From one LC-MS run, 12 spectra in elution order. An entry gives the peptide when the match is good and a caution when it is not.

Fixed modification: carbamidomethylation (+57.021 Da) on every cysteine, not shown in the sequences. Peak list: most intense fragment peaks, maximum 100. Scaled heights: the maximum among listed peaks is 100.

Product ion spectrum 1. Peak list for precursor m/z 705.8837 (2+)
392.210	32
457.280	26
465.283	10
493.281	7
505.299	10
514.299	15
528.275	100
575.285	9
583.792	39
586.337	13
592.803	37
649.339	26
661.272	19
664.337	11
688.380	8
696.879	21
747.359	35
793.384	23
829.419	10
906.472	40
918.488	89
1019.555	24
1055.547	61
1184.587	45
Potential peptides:
* LLEHGDQLLSSAK [99%]
Modifications: none
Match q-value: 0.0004
Order not shown by the fragments: G5-Q7, S10-K13
Peak assignments: y4 = 392.21 | a4 = 465.28 | b4 = 493.28 | y5 = 505.30 | y10^2 = 528.28 | y11-18^2 = 583.79 | y11^2 = 592.80 | y12^2 = 649.34 | precursor-18^2 = 696.88 | b7 = 793.38 | b8 = 906.47 | y9 = 918.49 | b9 = 1019.56 | y10 = 1055.55 | y11 = 1184.59

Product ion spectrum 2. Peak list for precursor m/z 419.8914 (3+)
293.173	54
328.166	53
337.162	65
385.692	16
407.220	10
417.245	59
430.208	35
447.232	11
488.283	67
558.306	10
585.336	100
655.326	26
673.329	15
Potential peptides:
* VRSESNPLAER [60%]
* another sequence or form [40%]
Peak assignments: y5^2 = 293.17 | b6-18^2 = 328.17 | b6^2 = 337.16 | b7^2 = 385.69 | y4 = 488.28 | y5 = 585.34 | b6-18 = 655.33 | b6 = 673.33

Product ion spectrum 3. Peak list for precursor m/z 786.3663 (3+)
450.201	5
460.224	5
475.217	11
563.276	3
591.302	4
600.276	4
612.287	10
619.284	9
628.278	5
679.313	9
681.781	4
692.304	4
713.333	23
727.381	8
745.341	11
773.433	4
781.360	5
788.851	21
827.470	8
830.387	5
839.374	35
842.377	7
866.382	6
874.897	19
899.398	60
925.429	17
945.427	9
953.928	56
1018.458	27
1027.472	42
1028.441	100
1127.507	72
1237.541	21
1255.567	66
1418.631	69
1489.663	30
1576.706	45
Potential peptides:
* GFVFGTATSAYQVEGETHQDGR [99%]
Modifications: none
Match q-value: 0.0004
Order not shown by the fragments: G1-V3, Q19-R22
Peak assignments: y8^2 = 450.20 | y4 = 475.22 | b6-18 = 591.30 | y5 = 612.29 | y11-18^2 = 619.28 | y11^2 = 628.28 | y6 = 713.33 | y13^2 = 745.34 | y14^2 = 788.85 | y15-18^2 = 830.39 | y15^2 = 839.37 | y7 = 842.38 | y16-17^2 = 866.38 | y16^2 = 874.90 | y8 = 899.40 | y17^2 = 925.43 | y18-17^2 = 945.43 | y18^2 = 953.93 | y19-18^2 = 1018.46 | y19^2 = 1027.47 | y9 = 1028.44 | y10 = 1127.51 | y11-18 = 1237.54 | y11 = 1255.57 | y12 = 1418.63 | y13 = 1489.66 | y14 = 1576.71

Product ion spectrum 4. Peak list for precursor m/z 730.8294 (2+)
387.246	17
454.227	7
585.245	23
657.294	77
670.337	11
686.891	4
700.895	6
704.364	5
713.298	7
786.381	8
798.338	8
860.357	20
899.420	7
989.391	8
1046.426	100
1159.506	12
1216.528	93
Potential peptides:
* FPGIGEFQCYDK [99%]
Modifications: only the fixed ones
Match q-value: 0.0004
Order not shown by the fragments: Q8-K12
Peak assignments: PGIGE internal = 454.23 | y11^2 = 657.29 | y5 = 713.30 | y6 = 860.36 | y7 = 989.39 | y8 = 1046.43 | y9 = 1159.51 | y10 = 1216.53

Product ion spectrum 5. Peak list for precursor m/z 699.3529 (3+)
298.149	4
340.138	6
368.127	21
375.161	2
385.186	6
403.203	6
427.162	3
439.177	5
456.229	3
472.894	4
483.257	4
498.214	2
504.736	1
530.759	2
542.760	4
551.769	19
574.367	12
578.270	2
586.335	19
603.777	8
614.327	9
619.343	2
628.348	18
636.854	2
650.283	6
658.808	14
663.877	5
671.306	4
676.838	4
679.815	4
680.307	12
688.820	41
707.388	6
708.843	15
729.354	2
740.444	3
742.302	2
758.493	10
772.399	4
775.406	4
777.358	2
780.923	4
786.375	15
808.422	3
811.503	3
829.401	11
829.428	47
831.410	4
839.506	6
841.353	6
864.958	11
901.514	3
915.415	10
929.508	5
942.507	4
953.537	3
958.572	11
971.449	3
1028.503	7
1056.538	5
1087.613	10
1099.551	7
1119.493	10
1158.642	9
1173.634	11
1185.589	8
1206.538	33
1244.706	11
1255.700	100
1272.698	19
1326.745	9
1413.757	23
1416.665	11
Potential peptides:
* M[+15.9949]GYAPFSAPAEEAAISALKR [99%]
Modifications: oxidation on M1
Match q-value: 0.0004
Order not shown by the fragments: M1-Y3, A4-P5, E12-A13, A14-I15, S16-R20
Peak assignments: a3 = 340.14 | b3 = 368.13 | y5 = 574.37 | y12-18^2 = 619.34 | y12^2 = 628.35 | y13^2 = 663.88 | y14^2 = 707.39 | y7 = 758.49 | y15-17^2 = 772.40 | b8-64 = 777.36 | y15^2 = 780.92 | y8-18 = 811.50 | b8 = 841.35 | y17^2 = 864.96 | y9 = 958.57 | y10 = 1087.61 | y11 = 1158.64 | y12 = 1255.70 | y13 = 1326.75 | y14 = 1413.76

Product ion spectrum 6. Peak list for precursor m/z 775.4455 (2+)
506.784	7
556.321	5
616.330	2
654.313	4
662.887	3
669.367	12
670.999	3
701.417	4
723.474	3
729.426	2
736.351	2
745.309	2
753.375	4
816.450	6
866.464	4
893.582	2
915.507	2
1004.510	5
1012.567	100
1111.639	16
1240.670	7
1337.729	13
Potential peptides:
* LVPEVPVDVNEVLK [99%]
Modifications: none
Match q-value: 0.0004
Order not shown by the fragments: L1-V2, V9-K14
Peak assignments: y9^2 = 506.78 | y10^2 = 556.32 | y12^2 = 669.37 | y6 = 701.42 | y7 = 816.45 | y8 = 915.51 | y9 = 1012.57 | y10 = 1111.64 | y11 = 1240.67 | y12 = 1337.73

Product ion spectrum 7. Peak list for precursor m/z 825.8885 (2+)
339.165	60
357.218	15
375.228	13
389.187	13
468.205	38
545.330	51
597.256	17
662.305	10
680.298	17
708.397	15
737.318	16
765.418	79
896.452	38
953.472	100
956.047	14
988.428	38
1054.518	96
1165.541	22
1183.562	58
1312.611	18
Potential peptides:
* [-17.0265]-QNLEETGMGYGLEVK [99%]
Modifications: cyclisation to pyroglutamate on the N-terminus
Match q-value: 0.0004
Order not shown by the fragments: Q1-L3, G11-L12, E13-K15
Peak assignments: b3 = 339.17 | y3-18 = 357.22 | y3 = 375.23 | b4 = 468.21 | y5 = 545.33 | b5 = 597.26 | b6-18 = 680.30 | y6 = 708.40 | b7-18 = 737.32 | y7 = 765.42 | y8 = 896.45 | y9 = 953.47 | y10 = 1054.52 | y11-18 = 1165.54 | y11 = 1183.56 | y12 = 1312.61

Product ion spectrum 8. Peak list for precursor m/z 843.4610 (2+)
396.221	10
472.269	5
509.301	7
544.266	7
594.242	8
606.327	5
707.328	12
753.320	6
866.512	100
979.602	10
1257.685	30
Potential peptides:
* SDLIDYIPGVAAINPK [90%]
Modifications: none
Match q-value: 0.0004
Order not shown by the fragments: S1-I4, P8-K16
Peak assignments: b5 = 544.27 | b6 = 707.33 | y9 = 866.51 | y10 = 979.60 | y12 = 1257.69

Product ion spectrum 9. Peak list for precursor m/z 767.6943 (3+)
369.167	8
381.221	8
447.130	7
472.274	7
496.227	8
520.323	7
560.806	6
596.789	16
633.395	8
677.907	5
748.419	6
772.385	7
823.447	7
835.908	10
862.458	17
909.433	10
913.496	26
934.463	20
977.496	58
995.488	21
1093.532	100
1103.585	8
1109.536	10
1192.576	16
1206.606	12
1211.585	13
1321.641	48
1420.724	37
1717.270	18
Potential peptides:
* GPVDDFSYVDLPSHYLDSFK [90%]
Modifications: none
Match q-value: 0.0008
Order not shown by the fragments: G1-F6, S7-Y8, P12-S13, Y15-K20
Peak assignments: y6 = 772.39 | y14^2 = 835.91 | y7 = 909.43 | y9 = 1093.53 | y10 = 1206.61 | y11 = 1321.64 | y12 = 1420.72

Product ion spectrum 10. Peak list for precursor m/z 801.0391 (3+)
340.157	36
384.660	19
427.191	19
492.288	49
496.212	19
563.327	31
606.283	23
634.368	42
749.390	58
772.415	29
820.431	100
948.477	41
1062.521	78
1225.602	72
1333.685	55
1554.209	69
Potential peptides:
* [-17.0265]-QDISSFEGSEIYNQADAAGFIR [90%]
Modifications: cyclisation to pyroglutamate on the N-terminus
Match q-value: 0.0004
Order not shown by the fragments: Q1-I3, S4-I11, G19-R22
Peak assignments: b3 = 340.16 | y4 = 492.29 | b5-18 = 496.21 | y5 = 563.33 | y6 = 634.37 | y7 = 749.39 | y8 = 820.43 | y9 = 948.48 | y10 = 1062.52 | y11 = 1225.60

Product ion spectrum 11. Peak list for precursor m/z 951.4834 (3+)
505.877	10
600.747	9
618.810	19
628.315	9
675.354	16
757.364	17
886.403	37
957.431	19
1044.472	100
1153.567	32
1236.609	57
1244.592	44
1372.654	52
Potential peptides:
* LPTPTLDAESQTLLQSISAEGGYAYAR [90%]
Modifications: none
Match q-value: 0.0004
Order not shown by the fragments: L1-Q11, T12-L14, S16-I17, G21-R27
Peak assignments: y7 = 757.36 | y8 = 886.40 | y9 = 957.43 | y10 = 1044.47 | b11 = 1153.57 | b12-18 = 1236.61 | y12 = 1244.59 | y13 = 1372.65

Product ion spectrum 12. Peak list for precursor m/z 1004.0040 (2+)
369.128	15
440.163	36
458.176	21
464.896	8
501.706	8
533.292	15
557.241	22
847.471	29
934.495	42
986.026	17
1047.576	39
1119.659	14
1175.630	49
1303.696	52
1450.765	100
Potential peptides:
* [-17.0265]-QGMSAVFQQLSSGAVTSGLR [90%]
Modifications: cyclisation to pyroglutamate on the N-terminus
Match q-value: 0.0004
Order not shown by the fragments: Q1-A5, S12-R20
Peak assignments: b4-18 = 369.13 | b5-18 = 440.16 | b5 = 458.18 | b6 = 557.24 | y9 = 847.47 | y10 = 934.50 | y11 = 1047.58 | y12 = 1175.63 | y13 = 1303.70 | y14 = 1450.77

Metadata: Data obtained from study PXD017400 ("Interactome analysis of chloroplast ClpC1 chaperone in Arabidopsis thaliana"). The sample material stems from Arabidopsis thaliana. Strep-Tactin XT affinity purification, SDS-PAGE, 6 gel slices per lane, in-gel trypsin digestion, nanoLC C18 100 min gradient, Q Exactive data-dependent MS/MS. Sample details: material: rosette leaf, StrepTactin affinity eluate. The proteins underwent trypsin digestion. Spectrometer: Q Exactive.